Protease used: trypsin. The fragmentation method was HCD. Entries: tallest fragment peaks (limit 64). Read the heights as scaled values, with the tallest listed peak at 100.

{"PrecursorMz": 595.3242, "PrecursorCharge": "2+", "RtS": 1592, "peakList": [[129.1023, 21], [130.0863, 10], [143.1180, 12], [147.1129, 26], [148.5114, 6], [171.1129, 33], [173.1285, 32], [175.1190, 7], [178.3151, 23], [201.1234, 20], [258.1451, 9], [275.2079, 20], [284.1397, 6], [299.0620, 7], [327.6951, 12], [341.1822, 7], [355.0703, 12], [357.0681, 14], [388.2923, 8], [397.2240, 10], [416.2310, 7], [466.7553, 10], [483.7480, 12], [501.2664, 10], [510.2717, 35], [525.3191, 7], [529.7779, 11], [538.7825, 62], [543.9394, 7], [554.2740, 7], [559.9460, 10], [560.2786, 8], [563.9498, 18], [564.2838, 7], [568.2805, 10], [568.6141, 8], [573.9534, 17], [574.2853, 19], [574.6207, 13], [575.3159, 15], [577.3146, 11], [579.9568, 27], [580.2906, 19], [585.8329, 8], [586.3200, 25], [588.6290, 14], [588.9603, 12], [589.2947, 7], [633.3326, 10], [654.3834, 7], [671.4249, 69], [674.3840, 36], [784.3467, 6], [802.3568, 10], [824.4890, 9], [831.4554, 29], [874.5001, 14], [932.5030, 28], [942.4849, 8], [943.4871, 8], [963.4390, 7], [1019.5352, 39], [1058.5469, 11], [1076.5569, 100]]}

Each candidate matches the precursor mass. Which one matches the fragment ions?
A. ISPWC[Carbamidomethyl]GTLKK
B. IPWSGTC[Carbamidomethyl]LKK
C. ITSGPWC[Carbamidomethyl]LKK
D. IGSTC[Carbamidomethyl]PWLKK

Selected: D, IGSTC[Carbamidomethyl]PWLKK.

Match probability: 99%
Labelled peaks: y1 (147.1129) | y2 (275.2079) | y3 (388.2923) | y5 (671.4249) | y6 (831.4554) | y6++ (416.2310) | y7 (932.5030) | y7++ (466.7553) | y8 (1019.5352) | y8++ (510.2717) | y9 (1076.5569) | y9++ (538.7825) | b2 (171.1129) | b3 (258.1451) | b7 (802.3568) | y1-H2O (129.1023) | y1-NH3 (130.0863) | y8-H2O++ (501.2664) | y9-H2O (1058.5469) | y9-H2O++ (529.7779) | b4-H2O (341.1822) | b7-H2O (784.3467) | a2 (143.1180) | p-H2O++ (586.3200) | int. PW (284.1397) | int. PWL (397.2240) | int. PWLK (525.3191)